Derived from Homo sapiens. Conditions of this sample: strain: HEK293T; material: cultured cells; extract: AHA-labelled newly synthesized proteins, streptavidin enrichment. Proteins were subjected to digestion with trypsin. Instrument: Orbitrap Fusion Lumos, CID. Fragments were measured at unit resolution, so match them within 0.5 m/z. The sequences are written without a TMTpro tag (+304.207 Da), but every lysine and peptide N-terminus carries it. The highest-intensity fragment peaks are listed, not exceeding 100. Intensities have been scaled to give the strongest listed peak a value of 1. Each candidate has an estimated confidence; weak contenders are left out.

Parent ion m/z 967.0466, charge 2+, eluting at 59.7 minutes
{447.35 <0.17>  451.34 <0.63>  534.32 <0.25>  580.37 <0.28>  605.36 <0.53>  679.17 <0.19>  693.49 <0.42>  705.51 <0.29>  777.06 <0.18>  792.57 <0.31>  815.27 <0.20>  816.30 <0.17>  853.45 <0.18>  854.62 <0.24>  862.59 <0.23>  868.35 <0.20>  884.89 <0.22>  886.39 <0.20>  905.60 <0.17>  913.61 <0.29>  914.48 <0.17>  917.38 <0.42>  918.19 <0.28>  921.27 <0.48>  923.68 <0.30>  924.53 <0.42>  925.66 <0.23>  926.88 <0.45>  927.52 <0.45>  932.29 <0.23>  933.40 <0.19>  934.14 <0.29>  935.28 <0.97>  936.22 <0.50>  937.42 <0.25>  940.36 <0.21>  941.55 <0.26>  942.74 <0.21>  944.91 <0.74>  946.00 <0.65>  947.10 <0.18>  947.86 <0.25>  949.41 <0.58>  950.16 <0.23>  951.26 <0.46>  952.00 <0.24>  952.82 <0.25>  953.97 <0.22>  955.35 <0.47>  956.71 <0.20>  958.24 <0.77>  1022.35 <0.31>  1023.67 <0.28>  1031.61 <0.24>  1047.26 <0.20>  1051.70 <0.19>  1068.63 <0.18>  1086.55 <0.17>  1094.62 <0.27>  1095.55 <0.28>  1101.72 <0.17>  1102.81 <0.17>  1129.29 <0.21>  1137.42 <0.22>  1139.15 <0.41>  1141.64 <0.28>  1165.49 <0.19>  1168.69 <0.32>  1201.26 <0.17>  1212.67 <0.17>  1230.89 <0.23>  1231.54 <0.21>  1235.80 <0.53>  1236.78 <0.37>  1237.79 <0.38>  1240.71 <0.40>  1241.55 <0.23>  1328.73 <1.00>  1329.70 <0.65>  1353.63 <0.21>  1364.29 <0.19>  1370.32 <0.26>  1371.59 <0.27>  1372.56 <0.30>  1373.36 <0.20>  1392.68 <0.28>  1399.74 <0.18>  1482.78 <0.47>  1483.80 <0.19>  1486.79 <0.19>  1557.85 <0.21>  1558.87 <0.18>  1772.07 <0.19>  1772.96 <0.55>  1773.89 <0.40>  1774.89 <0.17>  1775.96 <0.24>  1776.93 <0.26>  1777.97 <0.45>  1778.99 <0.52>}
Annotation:
m/z 451.34: y1
m/z 580.37: y2
m/z 693.49: y3
m/z 792.57: y4
m/z 1068.63: y6
m/z 1328.73: y8
m/z 1399.74: y9
m/z 1486.79: y10
m/z 1557.85: y11
m/z 447.35: b2
m/z 534.32: b3
m/z 605.36: b4
m/z 1141.64: b8
m/z 1240.71: b9
m/z 1353.63: b10
m/z 1482.78: b11
m/z 1212.67: a9
m/z 958.24: parent-H2O^2
m/z 1241.55: b9 isotope
m/z 1329.70: y8 isotope
m/z 1483.80: b11 isotope
m/z 1558.87: y11 isotope
Likeliest peptide: AASAPYFEVLEK, probability 99%
Elemental formula: C78[13C]14H143N15[15N]4O25
Calculated monoisotopic mass: 1932.0854 Da
Precursor error: -3.5 ppm
Cleavages seen: 9 of 11
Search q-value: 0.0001
Taxon: Homo sapiens
Neutral mass: 1932.079 Da